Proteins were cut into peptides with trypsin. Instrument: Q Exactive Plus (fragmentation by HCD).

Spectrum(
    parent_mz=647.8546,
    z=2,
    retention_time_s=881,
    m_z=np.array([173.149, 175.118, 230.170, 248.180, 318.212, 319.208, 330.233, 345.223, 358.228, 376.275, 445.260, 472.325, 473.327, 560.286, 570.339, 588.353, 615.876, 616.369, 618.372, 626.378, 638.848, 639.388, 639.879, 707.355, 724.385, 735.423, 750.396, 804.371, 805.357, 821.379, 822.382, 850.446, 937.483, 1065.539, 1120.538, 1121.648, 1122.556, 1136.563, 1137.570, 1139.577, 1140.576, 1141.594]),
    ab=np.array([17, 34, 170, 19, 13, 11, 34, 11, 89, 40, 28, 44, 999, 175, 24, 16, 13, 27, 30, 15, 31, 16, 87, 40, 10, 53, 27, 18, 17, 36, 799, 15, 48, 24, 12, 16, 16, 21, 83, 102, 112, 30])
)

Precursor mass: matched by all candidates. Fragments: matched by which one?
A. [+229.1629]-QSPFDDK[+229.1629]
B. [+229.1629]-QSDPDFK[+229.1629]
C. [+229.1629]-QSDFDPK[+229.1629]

C fits best. Tally of matched b and y ions: 5 for A, 7 for B and 11 for C.

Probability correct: 99%
Fragment annotation: cleaved tag = 230.170; a1 = 330.233; b1 = 358.228; y1 = 376.275; b2 = 445.260; y2 = 473.327; b3 = 560.286; y3-H2O = 570.339; y3 = 588.353; precursor-H2O^2 = 638.848; b4 = 707.355; y4 = 735.423; b5-H2O = 804.371; b5-NH3 = 805.357; b5 = 822.382; y5 = 850.446; y6 = 937.483